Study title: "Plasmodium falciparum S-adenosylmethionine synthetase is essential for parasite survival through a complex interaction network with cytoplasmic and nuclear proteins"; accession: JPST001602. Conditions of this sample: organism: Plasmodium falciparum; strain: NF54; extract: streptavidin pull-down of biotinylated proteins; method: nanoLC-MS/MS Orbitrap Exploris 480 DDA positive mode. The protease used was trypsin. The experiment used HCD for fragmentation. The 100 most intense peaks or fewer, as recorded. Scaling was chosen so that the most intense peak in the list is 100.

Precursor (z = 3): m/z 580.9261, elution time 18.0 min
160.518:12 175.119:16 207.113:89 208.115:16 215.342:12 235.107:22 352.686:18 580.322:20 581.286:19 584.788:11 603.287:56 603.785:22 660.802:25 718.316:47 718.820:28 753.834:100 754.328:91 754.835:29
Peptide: AYADDTGVEDMRNQR
Estimated confidence: strong
Chemical formula: C69H109N23O28S; Monoisotopic mass: 1739.7533 Da; Bond coverage: 6 of 14
Ions assigned: {"175.12": "y1", "207.11": "a2", "208.12": "a2 isotope", "235.11": "b2", "352.69": "y5 2+", "603.29": "y10 2+", "603.79": "y10 2+ isotope", "660.80": "y11 2+", "718.32": "y12 2+", "718.82": "y12 2+ isotope", "753.83": "y13 2+"}